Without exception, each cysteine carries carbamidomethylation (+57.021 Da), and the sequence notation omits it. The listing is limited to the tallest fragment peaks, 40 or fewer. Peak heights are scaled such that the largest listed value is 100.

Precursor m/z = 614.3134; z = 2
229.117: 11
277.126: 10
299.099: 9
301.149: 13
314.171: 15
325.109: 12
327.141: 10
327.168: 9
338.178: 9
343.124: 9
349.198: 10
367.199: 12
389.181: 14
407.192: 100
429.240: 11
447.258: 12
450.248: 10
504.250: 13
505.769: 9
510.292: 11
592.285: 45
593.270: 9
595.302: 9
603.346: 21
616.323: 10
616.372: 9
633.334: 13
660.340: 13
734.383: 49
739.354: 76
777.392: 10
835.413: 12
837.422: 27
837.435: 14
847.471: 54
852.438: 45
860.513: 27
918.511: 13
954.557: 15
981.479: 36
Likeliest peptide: VFELFSGLCR [0.90]
Calculated monoisotopic mass: 1226.6118 Da
Bonds covered: 4 of 9
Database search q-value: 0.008
Order not fixed by the main ion series: V1-F2, S6-R10
Marked peaks: 739.354 (y6), 592.285 (y5), 852.438 (y7), 981.479 (y8), 835.413 (y7-NH3)

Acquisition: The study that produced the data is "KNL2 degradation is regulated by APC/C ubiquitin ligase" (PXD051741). The sample was prepared from Arabidopsis thaliana. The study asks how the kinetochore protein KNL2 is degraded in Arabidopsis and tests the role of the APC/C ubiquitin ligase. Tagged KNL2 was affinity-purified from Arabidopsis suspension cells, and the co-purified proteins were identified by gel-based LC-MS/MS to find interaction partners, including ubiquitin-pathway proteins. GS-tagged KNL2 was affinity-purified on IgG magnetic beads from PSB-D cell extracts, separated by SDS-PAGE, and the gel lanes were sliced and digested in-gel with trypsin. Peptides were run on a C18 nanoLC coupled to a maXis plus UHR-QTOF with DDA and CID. Sample details: extract: IgG bead affinity purification, in-gel tryptic digest. Enzymatic digestion was performed using trypsin. These spectra were measured on maXis.